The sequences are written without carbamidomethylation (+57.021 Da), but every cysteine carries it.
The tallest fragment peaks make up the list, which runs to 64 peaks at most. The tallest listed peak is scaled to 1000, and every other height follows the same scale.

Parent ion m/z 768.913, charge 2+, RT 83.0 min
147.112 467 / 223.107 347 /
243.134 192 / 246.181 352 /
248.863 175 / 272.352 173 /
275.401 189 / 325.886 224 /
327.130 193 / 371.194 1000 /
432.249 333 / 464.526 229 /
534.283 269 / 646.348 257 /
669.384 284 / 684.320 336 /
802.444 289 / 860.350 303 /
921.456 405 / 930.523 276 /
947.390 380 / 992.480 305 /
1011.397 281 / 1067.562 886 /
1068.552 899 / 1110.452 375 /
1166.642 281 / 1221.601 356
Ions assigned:
mz,ion
371.19,b3+
1067.56,y9+
147.11,y1+
921.46,b7+
246.18,y2+
432.25,y4+
992.48,b8+
802.44,y7+
1166.64,y10+
534.28,y9++
243.13,b2+
Best candidate: LEQVHQWAIDAVK (very strong, 99%)
Formula: C70H109N19O20 | Bond coverage: 9 of 12 | Source protein: Putative haloacid dehalogenase-like hydrolase (Bd0205, Q6MR89) | Order not fixed by the main ion series: L1-E2, H5-Q6, D10-A11

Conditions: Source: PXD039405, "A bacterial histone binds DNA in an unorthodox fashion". Sample details: organism: Bdellovibrio bacteriovorus; material: cells; extract: whole cell extract; method: Q Exactive, HCD, 120 min gradient. Enzyme: trypsin. Dissociation method: HCD.